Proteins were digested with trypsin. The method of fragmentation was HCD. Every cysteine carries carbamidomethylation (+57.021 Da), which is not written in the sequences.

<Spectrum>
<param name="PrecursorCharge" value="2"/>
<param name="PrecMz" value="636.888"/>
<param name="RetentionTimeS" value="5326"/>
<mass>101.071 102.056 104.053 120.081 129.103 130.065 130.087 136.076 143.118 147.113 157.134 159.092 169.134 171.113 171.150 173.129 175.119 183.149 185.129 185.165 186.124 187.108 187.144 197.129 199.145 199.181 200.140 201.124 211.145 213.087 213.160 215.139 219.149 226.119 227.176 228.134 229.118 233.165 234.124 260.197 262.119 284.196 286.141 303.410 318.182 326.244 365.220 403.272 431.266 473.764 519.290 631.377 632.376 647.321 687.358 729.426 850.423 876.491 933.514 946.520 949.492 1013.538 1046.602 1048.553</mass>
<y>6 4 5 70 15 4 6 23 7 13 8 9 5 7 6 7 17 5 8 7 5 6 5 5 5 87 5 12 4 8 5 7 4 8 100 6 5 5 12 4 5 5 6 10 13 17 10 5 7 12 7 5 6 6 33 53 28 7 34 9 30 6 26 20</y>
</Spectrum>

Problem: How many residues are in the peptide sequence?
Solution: It contains 12 residues.

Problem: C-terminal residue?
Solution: Arginine (R)

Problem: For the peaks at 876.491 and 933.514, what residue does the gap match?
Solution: Between the peaks lies a gap of 57.023, matching glycine (G), for which the residue mass is 57.021.

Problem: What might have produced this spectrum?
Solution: ILIGFPLGSSLR
Probability: 99%
Competing matches: none found

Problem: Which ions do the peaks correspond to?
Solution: 120.081 [imm(F)] | 143.118 [internal IG-CO] | 171.113 [internal IG] | 173.129 [internal SL-CO] | 175.119 [y1] | 183.149 [internal PL-CO] | 199.181 [a2] | 201.124 [internal SL] | 211.145 [internal PL] | 227.176 [b2] | 284.196 [internal LIG] | 318.182 [internal IGF] | 365.220 [y7++] | 431.266 [internal LIGF] | 519.290 [y5] | 632.376 [y6] | 729.426 [y7] | 876.491 [y8] | 933.514 [y9] | 1046.602 [y10]
Likely also present: LLVVYPWTQR (2+, m/z 637.87): 326.244 [b3] | 687.358 [y5] | 850.423 [y6] | 949.492 [y7] | 1048.553 [y8]